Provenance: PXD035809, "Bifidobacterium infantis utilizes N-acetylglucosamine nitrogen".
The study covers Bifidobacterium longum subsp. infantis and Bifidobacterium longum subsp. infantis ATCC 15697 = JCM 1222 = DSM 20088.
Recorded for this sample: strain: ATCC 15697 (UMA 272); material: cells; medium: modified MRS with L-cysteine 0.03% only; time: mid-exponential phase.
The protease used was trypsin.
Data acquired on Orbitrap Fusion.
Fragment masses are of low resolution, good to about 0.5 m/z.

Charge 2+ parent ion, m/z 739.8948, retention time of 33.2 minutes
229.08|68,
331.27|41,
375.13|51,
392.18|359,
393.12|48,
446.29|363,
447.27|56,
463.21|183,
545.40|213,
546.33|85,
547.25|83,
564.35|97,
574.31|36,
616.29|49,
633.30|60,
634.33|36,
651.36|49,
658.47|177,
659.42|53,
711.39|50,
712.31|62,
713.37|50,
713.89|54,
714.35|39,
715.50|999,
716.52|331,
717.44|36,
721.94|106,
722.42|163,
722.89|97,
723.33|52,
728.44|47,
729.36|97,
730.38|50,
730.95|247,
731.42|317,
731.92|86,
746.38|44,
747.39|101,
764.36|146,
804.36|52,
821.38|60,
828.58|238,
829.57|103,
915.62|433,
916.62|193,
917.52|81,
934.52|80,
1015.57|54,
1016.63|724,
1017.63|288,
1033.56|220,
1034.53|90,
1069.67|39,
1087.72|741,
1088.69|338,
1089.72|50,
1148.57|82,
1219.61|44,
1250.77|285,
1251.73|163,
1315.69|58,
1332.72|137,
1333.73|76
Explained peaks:
ion	m/z
y3 +ALK	331.27
y4 +D	446.29
y5 +V	545.40
y6 +L	658.47
y7 +G	715.50
y8 +L	828.58
y9 +S	915.62
y10 +T	1016.63
y11 +A	1087.72
y12 +Y	1250.77
b2 +NN	229.08
b3 +Y	392.18
b4 +A	463.21
b5 +T	564.35
b6 +S	651.36
b7 +L	764.36
b8 +G	821.38
b9 +L	934.52
b10 +V	1033.56
b11 +D	1148.57
b12 +A	1219.61
b13 +L	1332.72
y11-H2O	1069.67
b3-NH3	375.13
b6-H2O	633.30
b7-H2O	746.38
b7-NH3	747.39
b8-NH3	804.36
b10-H2O	1015.57
b13-NH3	1315.69
precursor-H2O(2+)	730.95
b3 iso1	393.12
y4 iso1	447.27
y6 iso1	659.42
y7 iso1	716.52
y8 iso1	829.57
y9 iso1	916.62
y10 iso1	1017.63
b10 iso1	1034.53
y11 iso1	1088.69
y12 iso1	1251.73
b13 iso1	1333.73
Likeliest peptide: NNYATSLGLVDALK, 99%
PTMs: none | Elemental formula: C65H107N17O22 | Monoisotopic mass: 1477.7777 Da | Error: -1.8 ppm | Cleavages seen: 12 of 13 | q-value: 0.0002 | Protein match: 5-methyltetrahydropteroyltriglutamate--homocysteine methyltransferase (metE, B7GRV8) | Position in protein: 306-319 | Protein's organism: Bifidobacterium longum | Neutral mass: 1477.775 Da | Order not fixed by the main ion series: none